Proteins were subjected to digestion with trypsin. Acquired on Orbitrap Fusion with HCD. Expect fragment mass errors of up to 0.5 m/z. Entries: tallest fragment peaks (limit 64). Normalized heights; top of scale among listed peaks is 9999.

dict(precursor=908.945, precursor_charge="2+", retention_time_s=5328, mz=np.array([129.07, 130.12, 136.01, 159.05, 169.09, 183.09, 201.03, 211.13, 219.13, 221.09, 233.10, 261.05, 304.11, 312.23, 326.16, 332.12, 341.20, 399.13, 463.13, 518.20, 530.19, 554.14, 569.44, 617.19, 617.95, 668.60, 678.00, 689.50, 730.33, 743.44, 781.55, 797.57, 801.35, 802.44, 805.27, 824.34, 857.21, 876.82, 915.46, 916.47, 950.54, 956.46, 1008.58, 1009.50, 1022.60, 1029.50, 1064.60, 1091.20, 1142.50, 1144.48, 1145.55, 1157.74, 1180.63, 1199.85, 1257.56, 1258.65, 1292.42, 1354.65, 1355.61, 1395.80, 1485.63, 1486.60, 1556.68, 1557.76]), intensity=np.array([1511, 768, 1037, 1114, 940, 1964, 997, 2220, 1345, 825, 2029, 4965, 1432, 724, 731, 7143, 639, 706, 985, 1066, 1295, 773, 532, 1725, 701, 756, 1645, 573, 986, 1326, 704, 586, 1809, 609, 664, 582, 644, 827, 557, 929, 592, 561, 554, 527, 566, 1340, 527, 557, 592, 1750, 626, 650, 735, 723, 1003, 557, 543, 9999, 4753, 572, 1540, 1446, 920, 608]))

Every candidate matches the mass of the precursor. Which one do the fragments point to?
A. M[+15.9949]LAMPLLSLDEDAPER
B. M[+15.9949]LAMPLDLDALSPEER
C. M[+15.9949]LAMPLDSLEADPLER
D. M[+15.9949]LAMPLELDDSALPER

B fits best. In terms of matched b and y ions, the counts are 11 for A, 17 for B, 12 for C and 14 for D.

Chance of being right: 0.99
Identified fragments: 530.19 -> y(4), 617.19 -> y(5), 730.33 -> y(6), 801.35 -> y(7), 916.47 -> y(8), 1029.50 -> y(9), 1144.48 -> y(10), 1257.56 -> y(11), 1354.65 -> y(12), 678.00 -> y(12)^2, 1485.63 -> y(13), 743.44 -> y(13)^2, 1556.68 -> y(14), 261.05 -> b(2), 332.12 -> b(3), 463.13 -> b(4), 233.10 -> a(2), 304.11 -> y(2) or a(3), 802.44 -> y(7) iso1, 1145.55 -> y(10) iso1, 1258.65 -> y(11) iso1, 1355.61 -> y(12) iso1, 1486.60 -> y(13) iso1, 1557.76 -> y(14) iso1